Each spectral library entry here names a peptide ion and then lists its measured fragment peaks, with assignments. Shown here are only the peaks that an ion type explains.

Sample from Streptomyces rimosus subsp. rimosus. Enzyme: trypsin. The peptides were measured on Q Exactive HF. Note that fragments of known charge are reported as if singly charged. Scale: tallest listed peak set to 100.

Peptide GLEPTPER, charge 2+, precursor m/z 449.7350
70.066 39 imm P
74.061 15 imm T
84.045 11 imm E-H2O
86.097 29 imm L/I
102.056 29 imm E
143.118 100 a2
171.113 62 b2
175.119 24 y1
181.097 3 int. PT-H2O
199.108 8 int. PT
209.092 5 int. EP-H2O
227.102 3 int. EP
384.189 8 y3-NH3
401.215 41 y3
502.264 10 y4
581.301 11 y5-H2O
599.316 99 y5
710.348 7 y6-H2O
728.358 8 y6
Est. probability: 0.99